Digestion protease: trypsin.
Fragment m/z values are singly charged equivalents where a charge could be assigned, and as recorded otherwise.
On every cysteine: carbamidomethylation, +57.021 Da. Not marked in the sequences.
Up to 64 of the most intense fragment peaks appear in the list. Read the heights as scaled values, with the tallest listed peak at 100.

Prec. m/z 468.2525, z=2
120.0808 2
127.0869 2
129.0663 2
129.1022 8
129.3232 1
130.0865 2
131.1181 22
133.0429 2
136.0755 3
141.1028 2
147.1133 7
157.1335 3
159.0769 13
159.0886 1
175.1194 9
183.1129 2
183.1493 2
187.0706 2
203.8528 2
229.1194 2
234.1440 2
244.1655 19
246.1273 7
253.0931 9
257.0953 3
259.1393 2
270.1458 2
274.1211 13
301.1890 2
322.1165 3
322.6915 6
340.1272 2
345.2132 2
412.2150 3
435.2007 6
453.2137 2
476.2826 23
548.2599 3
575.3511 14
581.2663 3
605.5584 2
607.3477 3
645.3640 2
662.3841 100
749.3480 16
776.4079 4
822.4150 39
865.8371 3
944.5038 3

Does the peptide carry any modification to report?
Modifications to report: none.

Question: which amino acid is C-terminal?
R, arginine.

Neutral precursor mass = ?
934.490 Da, calculated as (m/z − 1.00728) × 2.

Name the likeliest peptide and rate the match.
LCSVSLTR 0.98

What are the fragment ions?
C(cam) immonium = 133.0429, y(1) = 175.1194, a(2) = 246.1273, y(2)-NH3 = 259.1393, b(2) = 274.1211, y(6)-H2O^2 = 322.6915, y(4) = 476.2826, y(5) = 575.3511, y(6) = 662.3841, y(7) = 822.4150

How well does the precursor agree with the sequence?
-0.2 ppm, based on a calculated m/z of 468.2526.

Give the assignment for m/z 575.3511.
At m/z 575.3511 the ion is y(5), which denotes the last 5 residues (VSLTR), charge 1+.

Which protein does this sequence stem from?
Ubiquitin carboxyl-terminal hydrolase 39 (LOC118262943, A0A9R0CVI7, Spodoptera frugiperda), residues 50 to 57; number of other genes with the same peptide: 2.

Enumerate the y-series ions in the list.
y1, y4, y5, y6 and y7.